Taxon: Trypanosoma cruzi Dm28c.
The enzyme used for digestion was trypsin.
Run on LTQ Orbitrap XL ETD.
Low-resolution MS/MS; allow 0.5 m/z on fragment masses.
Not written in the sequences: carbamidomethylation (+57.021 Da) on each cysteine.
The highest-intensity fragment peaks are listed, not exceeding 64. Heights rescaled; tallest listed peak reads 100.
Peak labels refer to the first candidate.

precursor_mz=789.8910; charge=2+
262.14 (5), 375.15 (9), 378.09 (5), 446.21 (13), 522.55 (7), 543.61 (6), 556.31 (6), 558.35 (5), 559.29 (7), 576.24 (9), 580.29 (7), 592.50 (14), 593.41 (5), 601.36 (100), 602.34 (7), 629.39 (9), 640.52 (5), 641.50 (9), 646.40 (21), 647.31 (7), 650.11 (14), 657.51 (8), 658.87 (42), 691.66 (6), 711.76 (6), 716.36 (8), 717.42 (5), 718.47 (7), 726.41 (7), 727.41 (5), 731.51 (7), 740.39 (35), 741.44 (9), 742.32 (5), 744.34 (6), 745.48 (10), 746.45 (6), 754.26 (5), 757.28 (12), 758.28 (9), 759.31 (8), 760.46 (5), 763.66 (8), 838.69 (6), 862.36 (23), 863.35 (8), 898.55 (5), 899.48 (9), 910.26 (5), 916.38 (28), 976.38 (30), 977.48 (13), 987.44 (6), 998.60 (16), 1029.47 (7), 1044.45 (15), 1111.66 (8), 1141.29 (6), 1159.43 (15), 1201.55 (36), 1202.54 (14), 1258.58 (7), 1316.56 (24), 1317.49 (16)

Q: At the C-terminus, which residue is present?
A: R, arginine.

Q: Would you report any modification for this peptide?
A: The answer is no.

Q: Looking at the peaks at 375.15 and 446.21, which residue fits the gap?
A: A difference of 71.06 is observed; it matches alanine (A), residue mass 71.04.

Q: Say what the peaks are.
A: y2 at 262.14 | y3 at 375.15 | b3 at 378.09 | y4 at 446.21 | y5 at 559.29 | y11^2 at 601.36 | y6 at 646.40 | y6 M+1 at 647.31 | y12^2 at 658.87 | y7-18 at 757.28 | y8 at 862.36 | y8 M+1 at 863.35 | b8-17 at 916.38 | y9 at 976.38 | y9 M+1 at 977.48 | y11 at 1201.55 | y11 M+1 at 1202.54 | y12 at 1316.56

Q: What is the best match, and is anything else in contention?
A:
* YVDPQNSESLALSR | almost certain, 99%

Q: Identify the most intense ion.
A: You are looking at y11^2 at m/z 601.36, which corresponds to the last 11 residues (PQNSESLALSR), charge 2+.

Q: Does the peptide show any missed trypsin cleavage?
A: It has none.

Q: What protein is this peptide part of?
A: GTP-binding elongation factor Tu family (TCDM_07197, V5BF52), residues 234 to 247.

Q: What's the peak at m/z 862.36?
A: The m/z 862.36 peak is y8, meaning the last 8 residues (SESLALSR), charge 1+.